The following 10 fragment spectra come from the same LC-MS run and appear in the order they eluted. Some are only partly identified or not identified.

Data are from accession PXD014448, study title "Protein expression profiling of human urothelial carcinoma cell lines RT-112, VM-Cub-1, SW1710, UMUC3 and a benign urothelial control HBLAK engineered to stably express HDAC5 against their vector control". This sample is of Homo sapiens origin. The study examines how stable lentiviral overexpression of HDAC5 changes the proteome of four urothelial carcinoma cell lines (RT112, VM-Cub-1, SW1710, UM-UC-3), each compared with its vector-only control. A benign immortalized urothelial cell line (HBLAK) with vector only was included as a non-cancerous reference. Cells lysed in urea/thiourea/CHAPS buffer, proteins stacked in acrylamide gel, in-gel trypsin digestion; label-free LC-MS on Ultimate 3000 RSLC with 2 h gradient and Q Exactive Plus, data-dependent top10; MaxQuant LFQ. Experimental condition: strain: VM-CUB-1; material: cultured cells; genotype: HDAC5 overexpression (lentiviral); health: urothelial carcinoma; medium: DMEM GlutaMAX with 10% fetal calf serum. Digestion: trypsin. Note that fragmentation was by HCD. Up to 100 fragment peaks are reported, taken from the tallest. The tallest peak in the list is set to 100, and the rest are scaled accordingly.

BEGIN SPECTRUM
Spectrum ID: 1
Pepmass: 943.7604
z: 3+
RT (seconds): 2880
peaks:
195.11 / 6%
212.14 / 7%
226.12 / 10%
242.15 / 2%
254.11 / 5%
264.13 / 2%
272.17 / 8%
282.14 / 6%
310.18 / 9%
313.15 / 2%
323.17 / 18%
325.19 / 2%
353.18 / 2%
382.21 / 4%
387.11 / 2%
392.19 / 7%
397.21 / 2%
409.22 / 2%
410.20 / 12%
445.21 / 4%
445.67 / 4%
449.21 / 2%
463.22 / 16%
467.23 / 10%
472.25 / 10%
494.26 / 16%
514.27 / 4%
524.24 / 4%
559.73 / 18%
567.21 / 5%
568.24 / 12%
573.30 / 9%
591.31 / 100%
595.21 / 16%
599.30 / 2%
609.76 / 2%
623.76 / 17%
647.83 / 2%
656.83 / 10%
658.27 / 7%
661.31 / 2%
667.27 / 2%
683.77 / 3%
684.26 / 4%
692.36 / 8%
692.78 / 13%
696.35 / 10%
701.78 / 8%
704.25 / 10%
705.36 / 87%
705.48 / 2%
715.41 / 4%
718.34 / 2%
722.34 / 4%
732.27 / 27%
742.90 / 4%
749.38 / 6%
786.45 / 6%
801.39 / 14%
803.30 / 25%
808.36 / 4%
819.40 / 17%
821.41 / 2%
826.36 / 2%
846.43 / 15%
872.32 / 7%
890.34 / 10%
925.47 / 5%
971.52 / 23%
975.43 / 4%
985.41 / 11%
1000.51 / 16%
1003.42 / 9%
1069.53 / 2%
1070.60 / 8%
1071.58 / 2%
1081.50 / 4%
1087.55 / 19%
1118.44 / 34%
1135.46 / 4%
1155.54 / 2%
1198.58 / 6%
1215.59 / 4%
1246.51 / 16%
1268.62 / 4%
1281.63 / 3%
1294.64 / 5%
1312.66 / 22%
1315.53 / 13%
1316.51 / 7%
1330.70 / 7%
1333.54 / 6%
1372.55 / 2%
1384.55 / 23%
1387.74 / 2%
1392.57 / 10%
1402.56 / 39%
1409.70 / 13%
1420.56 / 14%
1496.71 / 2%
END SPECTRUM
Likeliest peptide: C[Pyro-carbamidomethyl]WGAHHASLDQSSPPQSGPPGTPPSYK
Conf.: leaning
Other contenders: none in contention
Assigned peaks: 310.18 (y_2), 397.21 (y_3), 494.26 (y_4), 591.31 (y_5), 692.36 (y_6), 749.38 (y_7), 846.43 (y_8), 472.25 (y_9++), 1000.51 (y_10), 1087.55 (y_11), 1215.59 (y_12), 1312.66 (y_13), 656.83 (y_13++), 1409.70 (y_14), 705.36 (y_14++), 387.11 (b_3), 595.21 (b_5), 732.27 (b_6), 803.30 (b_7), 890.34 (b_8), 445.67 (b_8++), 1003.42 (b_9), 1118.44 (b_10), 559.73 (b_10++), 1246.51 (b_11), 623.76 (b_11++), 1333.54 (b_12), 667.27 (b_12++), 1420.56 (b_13), 573.30 (y_5-H2O), 925.47 (y_9-H2O), 1069.53 (y_11-H2O), 1198.58 (y_12-NH3), 599.30 (y_12-H2O++), 1294.64 (y_13-H2O), 647.83 (y_13-H2O++), 696.35 (y_14-H2O++), 872.32 (b_8-H2O), 985.41 (b_9-H2O), 1315.53 (b_12-H2O), 1316.51 (b_12-NH3), 658.27 (b_12-H2O++), 1402.56 (b_13-H2O), 701.78 (b_13-H2O++), 567.21 (a_5), 975.43 (a_9), 1392.57 (a_13), 195.11 (internal-PP), 226.12 (internal-PQ), 264.13 (internal-SPP-H2O), 282.14 (internal-SPP), 313.15 (internal-PQS), 323.17 (internal-PPQ), 353.18 (internal-PPGT), 409.22 (internal-HASL), 410.20 (internal-SPPQ), 445.21 (internal-PPSY), 467.23 (internal-PPQSG)

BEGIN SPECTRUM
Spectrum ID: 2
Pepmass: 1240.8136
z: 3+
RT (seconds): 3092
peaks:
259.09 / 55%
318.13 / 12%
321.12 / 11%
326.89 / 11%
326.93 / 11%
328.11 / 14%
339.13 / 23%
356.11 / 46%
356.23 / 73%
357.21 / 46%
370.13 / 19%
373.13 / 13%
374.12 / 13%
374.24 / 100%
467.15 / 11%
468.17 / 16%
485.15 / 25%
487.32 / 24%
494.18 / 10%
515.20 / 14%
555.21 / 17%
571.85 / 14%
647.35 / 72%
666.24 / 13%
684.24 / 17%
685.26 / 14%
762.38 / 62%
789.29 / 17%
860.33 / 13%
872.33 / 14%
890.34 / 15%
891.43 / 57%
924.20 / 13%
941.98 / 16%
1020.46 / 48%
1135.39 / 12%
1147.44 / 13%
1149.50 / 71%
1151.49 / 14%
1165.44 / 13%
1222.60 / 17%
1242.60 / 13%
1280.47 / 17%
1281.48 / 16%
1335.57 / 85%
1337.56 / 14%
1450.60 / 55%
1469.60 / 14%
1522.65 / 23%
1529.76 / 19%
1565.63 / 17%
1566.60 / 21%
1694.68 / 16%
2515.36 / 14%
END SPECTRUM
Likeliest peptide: EGSTESESTQEDLEEEDEEDDGEEEEDC[Carbamidomethyl]IQVK picked at isotope +2
Conf.: fairly confident
Other contenders: none in contention
Assigned peaks: 374.24 (y_3), 487.32 (y_4), 647.35 (y_5), 762.38 (y_6), 891.43 (y_7), 1020.46 (y_8), 1149.50 (y_9), 1335.57 (y_11), 1450.60 (y_12), 1565.63 (y_13), 1694.68 (y_14), 1165.44 (b_11), 1280.47 (b_12), 356.23 (y_3-H2O), 357.21 (y_3-NH3), 789.29 (b_8-H2O), 890.34 (b_9-H2O), 1147.44 (b_11-H2O), 259.09 (internal-EE), 356.11 (internal-EED-H2O), 373.13 (internal-QED), 374.12 (internal-EED)

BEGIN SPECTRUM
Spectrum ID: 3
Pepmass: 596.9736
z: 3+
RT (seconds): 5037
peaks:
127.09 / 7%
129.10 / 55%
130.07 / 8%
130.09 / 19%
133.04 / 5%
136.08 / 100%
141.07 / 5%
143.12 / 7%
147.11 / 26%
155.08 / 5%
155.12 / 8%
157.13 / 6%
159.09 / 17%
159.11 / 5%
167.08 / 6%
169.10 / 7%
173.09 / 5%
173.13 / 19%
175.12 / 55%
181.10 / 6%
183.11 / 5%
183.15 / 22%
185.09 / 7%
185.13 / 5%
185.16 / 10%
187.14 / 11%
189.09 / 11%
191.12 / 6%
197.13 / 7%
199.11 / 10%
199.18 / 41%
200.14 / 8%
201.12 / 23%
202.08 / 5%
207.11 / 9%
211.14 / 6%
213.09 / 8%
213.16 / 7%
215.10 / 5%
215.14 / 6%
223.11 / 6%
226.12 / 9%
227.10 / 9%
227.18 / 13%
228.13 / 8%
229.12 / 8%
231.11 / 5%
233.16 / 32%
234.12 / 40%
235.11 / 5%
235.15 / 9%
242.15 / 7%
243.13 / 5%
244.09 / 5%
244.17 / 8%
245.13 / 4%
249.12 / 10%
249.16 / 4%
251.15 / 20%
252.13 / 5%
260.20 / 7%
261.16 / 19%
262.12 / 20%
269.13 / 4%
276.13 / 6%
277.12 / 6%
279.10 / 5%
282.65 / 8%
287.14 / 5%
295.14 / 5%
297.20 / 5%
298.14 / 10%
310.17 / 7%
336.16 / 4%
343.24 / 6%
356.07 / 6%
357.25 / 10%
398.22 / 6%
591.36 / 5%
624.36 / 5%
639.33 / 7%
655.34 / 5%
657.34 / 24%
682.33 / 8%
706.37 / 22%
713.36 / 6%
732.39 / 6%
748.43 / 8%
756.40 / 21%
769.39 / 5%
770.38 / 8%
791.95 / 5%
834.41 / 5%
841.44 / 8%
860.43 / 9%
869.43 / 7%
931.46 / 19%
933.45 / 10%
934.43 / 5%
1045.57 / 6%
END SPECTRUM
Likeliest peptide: HLFTTGVVYDTFM[Oxidation]LK picked at isotope +1
Conf.: confident
Other contenders: none in contention
Assigned peaks: 147.11 (y_1), 260.20 (y_2), 655.34 (y_5), 770.38 (y_6), 933.45 (y_7), 769.39 (y_13++), 251.15 (b_2), 398.22 (b_3), 657.34 (b_6), 756.40 (b_7), 129.10 (y_1-H2O), 130.09 (y_1-NH3), 343.24 (y_3-CH4SO), 639.33 (b_6-H2O), 682.33 (b_12-H2O++), 136.08 (Y immonium)

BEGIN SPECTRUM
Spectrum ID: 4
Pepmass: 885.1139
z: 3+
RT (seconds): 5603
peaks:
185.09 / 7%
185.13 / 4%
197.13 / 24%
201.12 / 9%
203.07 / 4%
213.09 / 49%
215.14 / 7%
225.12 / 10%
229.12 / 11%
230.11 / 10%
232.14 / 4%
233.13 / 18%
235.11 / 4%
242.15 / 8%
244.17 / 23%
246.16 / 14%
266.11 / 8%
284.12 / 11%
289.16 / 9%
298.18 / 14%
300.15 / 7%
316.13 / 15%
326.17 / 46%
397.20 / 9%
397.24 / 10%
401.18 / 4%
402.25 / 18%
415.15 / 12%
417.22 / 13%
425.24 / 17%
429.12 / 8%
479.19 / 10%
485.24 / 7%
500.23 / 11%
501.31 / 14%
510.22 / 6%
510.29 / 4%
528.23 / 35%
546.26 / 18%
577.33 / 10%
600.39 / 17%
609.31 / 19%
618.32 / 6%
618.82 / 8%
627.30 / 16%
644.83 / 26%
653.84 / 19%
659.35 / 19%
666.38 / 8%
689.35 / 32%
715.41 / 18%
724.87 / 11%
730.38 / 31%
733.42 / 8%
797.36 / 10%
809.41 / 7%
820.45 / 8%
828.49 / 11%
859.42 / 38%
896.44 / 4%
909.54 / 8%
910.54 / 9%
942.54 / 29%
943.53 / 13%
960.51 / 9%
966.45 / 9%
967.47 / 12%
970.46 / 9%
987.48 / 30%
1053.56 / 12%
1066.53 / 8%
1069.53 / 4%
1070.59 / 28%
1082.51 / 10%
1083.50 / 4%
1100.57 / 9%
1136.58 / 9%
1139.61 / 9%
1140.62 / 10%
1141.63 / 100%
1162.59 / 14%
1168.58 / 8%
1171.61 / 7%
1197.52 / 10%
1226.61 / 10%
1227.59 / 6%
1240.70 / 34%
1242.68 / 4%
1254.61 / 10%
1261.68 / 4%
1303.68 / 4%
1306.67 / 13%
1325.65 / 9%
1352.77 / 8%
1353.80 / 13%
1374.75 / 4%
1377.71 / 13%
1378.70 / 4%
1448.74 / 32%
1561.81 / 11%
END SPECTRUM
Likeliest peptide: unidentified

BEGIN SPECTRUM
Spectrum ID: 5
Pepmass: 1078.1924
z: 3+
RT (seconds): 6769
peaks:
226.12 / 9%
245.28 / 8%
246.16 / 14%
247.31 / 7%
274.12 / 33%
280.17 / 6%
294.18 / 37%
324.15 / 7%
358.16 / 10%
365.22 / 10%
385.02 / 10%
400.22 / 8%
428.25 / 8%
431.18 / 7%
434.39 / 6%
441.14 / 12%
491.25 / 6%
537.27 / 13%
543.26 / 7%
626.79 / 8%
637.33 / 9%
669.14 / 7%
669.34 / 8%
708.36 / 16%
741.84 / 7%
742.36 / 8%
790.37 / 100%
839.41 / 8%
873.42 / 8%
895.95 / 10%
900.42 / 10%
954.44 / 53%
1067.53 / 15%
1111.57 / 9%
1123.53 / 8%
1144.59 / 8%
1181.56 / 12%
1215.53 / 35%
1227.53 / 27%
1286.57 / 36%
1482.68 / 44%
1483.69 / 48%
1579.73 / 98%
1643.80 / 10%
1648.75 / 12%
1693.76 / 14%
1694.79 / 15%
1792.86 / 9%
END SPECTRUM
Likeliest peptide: LC[Carbamidomethyl]PPVSGQAAMDIVVNPPVAGEESFEQFSR picked at isotope +1
Conf.: fairly confident
Other contenders: none in contention
Assigned peaks: 537.27 (y_4), 900.42 (y_7), 1215.53 (y_10), 1286.57 (y_11), 1482.68 (y_13), 741.84 (y_13++), 1579.73 (y_14), 790.37 (y_14++), 1693.76 (y_15), 1792.86 (y_16), 274.12 (b_2), 839.41 (b_8), 1227.53 (b_12), 294.18 (internal-PPV), 365.22 (internal-PPVA), 1483.69 (y_13 13C)

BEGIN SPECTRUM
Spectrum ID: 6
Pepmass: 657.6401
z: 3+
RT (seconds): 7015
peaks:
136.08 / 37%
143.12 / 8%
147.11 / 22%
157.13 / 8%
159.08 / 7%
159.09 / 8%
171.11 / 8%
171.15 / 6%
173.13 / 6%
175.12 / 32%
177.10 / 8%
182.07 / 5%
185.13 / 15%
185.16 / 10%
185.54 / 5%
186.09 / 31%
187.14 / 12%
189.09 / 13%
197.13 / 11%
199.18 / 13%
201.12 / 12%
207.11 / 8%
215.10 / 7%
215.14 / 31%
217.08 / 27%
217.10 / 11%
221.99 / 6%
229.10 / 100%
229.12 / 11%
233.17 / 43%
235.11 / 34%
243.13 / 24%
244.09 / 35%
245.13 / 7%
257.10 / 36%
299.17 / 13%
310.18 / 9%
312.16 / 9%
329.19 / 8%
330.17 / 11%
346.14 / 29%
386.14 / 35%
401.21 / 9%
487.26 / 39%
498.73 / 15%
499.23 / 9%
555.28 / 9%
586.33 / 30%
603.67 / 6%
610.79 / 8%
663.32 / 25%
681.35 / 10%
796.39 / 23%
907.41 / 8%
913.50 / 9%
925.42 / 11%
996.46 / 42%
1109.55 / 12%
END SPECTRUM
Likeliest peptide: C[Pyro-carbamidomethyl]LELFSELAEDKENYK
Conf.: leaning
Other contenders: none in contention
Assigned peaks: 147.11 (y_1), 310.18 (y_2), 681.35 (y_5), 796.39 (y_6), 925.42 (y_7), 996.46 (y_8), 498.73 (y_8++), 1109.55 (y_9), 555.28 (y_9++), 663.32 (y_11++), 257.10 (b_2), 386.14 (b_3), 499.23 (b_4), 907.41 (y_7-H2O), 610.79 (y_10-H2O++), 229.10 (a_2), 330.17 (internal-SEL), 401.21 (internal-SELA), 136.08 (Y immonium)

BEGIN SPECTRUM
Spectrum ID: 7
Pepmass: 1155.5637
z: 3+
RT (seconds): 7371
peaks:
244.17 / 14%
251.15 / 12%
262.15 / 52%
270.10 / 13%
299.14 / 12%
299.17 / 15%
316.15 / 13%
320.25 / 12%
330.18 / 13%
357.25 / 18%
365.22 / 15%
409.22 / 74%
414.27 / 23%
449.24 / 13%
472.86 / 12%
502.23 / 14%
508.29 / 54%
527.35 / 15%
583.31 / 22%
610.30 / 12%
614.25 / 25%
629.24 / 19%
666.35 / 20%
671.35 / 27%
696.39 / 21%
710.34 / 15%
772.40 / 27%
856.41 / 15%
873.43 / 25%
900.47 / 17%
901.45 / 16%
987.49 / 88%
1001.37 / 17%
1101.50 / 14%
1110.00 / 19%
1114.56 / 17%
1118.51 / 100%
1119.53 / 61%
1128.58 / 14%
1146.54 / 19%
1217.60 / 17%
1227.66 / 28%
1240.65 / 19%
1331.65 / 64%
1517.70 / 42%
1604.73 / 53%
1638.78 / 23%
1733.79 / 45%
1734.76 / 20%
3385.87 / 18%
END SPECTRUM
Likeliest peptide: LSFTPDGSLLLTPAGC[Carbamidomethyl]VESGENVMNTTYVFSR picked at isotope +2
Conf.: fairly confident
Other contenders: none in contention
Assigned peaks: 262.15 (y_2), 409.22 (y_3), 508.29 (y_4), 671.35 (y_5), 772.40 (y_6), 873.43 (y_7), 987.49 (y_8), 1118.51 (y_9), 1217.60 (y_10), 1331.65 (y_11), 1517.70 (y_13), 1604.73 (y_14), 1733.79 (y_15), 449.24 (b_4), 856.41 (y_7-NH3), 1101.50 (y_9-NH3), 330.18 (b_3-H2O), 1227.66 (b_12-H2O), 583.31 (internal-PDGSLL)

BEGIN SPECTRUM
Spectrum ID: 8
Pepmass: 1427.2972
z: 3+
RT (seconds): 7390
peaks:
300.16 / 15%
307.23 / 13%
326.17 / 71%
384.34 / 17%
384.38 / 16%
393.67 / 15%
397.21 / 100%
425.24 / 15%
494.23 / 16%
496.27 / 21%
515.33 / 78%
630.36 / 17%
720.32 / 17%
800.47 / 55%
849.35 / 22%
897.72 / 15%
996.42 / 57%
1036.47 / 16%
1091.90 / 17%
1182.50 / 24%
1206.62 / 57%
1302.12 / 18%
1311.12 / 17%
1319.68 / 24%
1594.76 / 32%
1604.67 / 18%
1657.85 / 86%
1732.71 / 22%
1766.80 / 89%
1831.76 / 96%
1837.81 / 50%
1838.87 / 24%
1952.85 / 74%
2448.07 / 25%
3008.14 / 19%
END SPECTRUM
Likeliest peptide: YGHFSQEFWNFC[Carbamidomethyl]EVPVEAVDAGDC[Carbamidomethyl]DINYEGLDNLLR picked at isotope +1
Conf.: fairly confident
Other contenders: none in contention
Assigned peaks: 515.33 (y_4), 630.36 (y_5), 800.47 (y_7), 1206.62 (y_10), 1319.68 (y_11), 1594.76 (y_13), 1766.80 (y_15), 1837.81 (y_16), 1952.85 (y_17), 720.32 (b_6), 849.35 (b_7), 996.42 (b_8), 1182.50 (b_9), 1732.71 (b_13), 1831.76 (b_14), 300.16 (internal-VEA), 326.17 (internal-EVP), 397.21 (internal-PVEA), 425.24 (internal-EVPV)

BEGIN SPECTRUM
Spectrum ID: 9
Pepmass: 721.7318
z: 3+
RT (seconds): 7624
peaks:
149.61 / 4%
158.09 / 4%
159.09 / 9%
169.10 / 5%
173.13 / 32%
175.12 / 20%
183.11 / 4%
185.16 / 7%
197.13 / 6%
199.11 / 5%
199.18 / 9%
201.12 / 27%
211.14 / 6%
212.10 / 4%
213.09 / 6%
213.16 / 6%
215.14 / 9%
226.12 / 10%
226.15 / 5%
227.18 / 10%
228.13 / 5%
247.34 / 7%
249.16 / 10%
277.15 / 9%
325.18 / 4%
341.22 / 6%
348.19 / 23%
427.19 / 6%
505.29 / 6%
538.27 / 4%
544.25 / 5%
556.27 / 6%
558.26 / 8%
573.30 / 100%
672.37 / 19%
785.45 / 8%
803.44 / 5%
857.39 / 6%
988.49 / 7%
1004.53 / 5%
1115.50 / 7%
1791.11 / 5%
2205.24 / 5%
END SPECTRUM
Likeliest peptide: SITC[Carbamidomethyl]LWGGLLYIIVPQNSK picked at isotope +1
Conf.: fairly confident
Other contenders: none in contention
Assigned peaks: 348.19 (y_3), 573.30 (y_5), 672.37 (y_6), 785.45 (y_7), 201.12 (b_2), 988.49 (b_9), 556.27 (y_5-NH3), 183.11 (b_2-H2O), 857.39 (b_8-H2O), 173.13 (a_2), 185.16 (internal-IV-CO), 197.13 (internal-VP), 199.18 (internal-LL-CO), 213.16 (internal-IV), 215.14 (internal-IT), 226.12 (internal-PQ), 227.18 (internal-LL), 228.13 (internal-GGL), 249.16 (internal-LY-CO), 277.15 (internal-LY), 325.18 (internal-VPQ), 341.22 (internal-GGLL), 427.19 (internal-PQNS), 159.09 (W immonium)

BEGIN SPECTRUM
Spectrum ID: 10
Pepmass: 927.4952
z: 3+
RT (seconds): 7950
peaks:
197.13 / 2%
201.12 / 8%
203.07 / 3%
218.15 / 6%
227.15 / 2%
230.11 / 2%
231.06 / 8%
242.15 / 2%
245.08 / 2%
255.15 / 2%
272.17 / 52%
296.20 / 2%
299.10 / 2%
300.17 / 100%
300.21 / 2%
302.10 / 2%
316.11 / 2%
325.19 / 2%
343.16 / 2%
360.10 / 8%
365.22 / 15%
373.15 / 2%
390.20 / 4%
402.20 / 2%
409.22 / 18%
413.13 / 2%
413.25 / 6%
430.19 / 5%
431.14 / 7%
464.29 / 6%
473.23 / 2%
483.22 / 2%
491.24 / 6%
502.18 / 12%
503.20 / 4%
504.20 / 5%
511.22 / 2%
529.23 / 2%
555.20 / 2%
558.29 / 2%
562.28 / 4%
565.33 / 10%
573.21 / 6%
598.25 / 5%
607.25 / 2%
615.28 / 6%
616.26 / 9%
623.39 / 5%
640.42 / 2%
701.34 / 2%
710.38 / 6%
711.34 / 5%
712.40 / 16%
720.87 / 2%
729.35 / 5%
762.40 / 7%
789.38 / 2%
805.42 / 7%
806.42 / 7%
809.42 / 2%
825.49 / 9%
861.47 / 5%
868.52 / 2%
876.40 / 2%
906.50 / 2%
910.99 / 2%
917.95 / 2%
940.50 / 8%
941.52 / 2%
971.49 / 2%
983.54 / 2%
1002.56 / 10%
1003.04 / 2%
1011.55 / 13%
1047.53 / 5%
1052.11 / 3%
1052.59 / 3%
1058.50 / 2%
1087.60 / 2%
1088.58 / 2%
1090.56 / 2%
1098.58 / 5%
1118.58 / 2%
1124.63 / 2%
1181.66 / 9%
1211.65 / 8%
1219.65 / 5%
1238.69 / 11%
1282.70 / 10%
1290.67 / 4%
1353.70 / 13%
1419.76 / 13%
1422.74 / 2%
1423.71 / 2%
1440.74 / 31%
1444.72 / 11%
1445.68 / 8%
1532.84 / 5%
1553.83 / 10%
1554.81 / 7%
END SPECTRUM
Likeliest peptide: YYTLNGSKLWISN[Deamidated]GGLADIFTVFAK picked at isotope +1
Conf.: fairly confident
Other contenders: none in contention
Assigned peaks: 218.15 (y_2), 365.22 (y_3), 464.29 (y_4), 565.33 (y_5), 712.40 (y_6), 825.49 (y_7), 413.25 (y_7++), 940.50 (y_8), 1011.55 (y_9), 1124.63 (y_10), 1181.66 (y_11), 1238.69 (y_12), 1353.70 (y_13), 1440.74 (y_14), 720.87 (y_14++), 1553.83 (y_15), 201.12 (y_2-NH3), 1422.74 (y_14-H2O), 1423.71 (y_14-NH3), 242.15 (internal-GLA), 343.16 (internal-N[Deamidated]GGL)